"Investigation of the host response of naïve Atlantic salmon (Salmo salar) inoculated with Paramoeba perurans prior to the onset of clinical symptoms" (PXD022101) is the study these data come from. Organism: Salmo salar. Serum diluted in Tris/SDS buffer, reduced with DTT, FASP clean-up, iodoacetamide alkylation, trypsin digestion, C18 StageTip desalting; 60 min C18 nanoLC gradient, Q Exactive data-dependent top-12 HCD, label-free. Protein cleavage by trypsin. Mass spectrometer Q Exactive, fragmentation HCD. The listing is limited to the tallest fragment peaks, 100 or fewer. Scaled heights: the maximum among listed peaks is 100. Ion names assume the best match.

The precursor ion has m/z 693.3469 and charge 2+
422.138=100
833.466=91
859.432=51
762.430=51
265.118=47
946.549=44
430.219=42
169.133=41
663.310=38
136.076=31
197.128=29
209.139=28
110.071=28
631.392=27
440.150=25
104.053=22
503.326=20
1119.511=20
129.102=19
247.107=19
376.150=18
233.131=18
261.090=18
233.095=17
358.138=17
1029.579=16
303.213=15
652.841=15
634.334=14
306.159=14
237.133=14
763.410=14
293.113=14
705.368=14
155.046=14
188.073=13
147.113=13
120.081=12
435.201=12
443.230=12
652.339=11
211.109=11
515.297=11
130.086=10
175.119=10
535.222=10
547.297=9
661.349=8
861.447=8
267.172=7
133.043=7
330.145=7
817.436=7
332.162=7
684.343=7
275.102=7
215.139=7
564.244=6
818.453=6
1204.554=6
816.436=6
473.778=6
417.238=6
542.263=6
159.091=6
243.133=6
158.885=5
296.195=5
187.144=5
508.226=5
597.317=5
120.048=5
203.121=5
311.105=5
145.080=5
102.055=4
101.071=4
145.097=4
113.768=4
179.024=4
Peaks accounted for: y1+ +K (147.11) | y2+ +R (303.21) | y4+ +SL (503.33) | y5+ +Q (631.39) | y6+ +M (762.43) | y7+ +A (833.47) | y7++ (417.24) | y8+ +I (946.55) | y8++ (473.78) | y9++ +M(ox) (547.30) | b2+ +EY (293.11) | b3+ +M(ox) (440.15) | y1-H2O+ (129.10) | y1-NH3+ (130.09) | y7-NH3+ (816.44) | y9-CH4SO++ (515.30) | b2-H2O+ (275.10) | b3-CH4SO+ (376.15) | b3-H2O+ (422.14) | b4-H2O+ (535.22) | a1+ (102.06) | a2+ (265.12) | prec-CH4SO++ (661.35) | prec-H2O++ (684.34) | int YM(ox) (311.11) | int M(ox)IA (332.16) | Imm-Q (101.07) | Imm-M (104.05) | Imm-Y (136.08)
Proposed peptide: EYM(ox)IAMQSLRK (prob. 0.99)
Modified residues: oxidation on M3
Calculated mass: 1384.6843 Da
Precursor error: -3.6 ppm
Matched intensity: 48%